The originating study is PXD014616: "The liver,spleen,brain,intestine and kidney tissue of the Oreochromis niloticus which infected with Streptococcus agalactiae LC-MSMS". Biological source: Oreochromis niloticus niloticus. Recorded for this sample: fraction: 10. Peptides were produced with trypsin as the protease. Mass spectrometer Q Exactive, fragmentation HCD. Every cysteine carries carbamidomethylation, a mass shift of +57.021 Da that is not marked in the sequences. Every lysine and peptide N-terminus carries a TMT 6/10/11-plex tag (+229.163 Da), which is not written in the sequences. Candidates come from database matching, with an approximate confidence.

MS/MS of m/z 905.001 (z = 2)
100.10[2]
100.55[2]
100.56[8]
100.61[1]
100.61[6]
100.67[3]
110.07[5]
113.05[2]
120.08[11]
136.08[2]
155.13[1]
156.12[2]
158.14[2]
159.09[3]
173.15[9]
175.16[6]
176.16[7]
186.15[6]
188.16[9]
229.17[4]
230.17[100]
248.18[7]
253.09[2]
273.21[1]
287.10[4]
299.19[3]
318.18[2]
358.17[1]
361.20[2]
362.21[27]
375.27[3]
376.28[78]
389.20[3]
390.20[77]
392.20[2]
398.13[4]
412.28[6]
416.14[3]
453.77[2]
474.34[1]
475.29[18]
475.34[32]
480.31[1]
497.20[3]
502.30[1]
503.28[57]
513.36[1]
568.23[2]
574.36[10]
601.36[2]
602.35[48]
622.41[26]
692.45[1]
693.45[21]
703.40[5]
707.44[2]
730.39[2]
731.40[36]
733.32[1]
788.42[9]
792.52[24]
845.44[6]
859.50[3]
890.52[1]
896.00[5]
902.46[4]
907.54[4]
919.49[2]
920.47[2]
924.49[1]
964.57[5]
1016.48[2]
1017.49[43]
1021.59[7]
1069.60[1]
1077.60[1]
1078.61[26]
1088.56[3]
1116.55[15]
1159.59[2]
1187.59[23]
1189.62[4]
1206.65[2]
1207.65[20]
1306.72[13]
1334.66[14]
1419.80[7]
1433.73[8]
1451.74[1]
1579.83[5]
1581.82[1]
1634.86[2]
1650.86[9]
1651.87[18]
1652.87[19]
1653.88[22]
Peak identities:
  120.08 imm(F)
  230.17 tag ion
  287.10 GGGD internal
  318.18 VAF internal
  362.21 a1
  376.28 y1
  390.20 b1
  475.29 a2
  475.34 y2
  503.28 b2
  574.36 a3
  602.35 b3
  622.41 y3
  693.45 y4
  703.40 a4
  731.40 b4
  788.42 b5
  792.52 y5
  845.44 b6
  890.52 y6-NH3
  896.00 parent-H2O²⁺
  902.46 b7
  907.54 y6
  964.57 y7
  1017.49 b8
  1021.59 y8
  1078.61 y9
  1088.56 a9
  1116.55 b9
  1159.59 a10
  1187.59 b10
  1207.65 y10
  1306.72 y11
  1334.66 b11
  1419.80 y12
  1433.73 b12
Sequence: CLVEGGGDVAFVK (confidence 99%)
Modified residues: only the fixed ones
Molecular formula: C75[13C]8H135N17[15N]2O23S
Calculated mass: 1807.9908 Da
Backbone bonds with an ion: 12 of 12
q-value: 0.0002
Order not fixed by the main ion series: none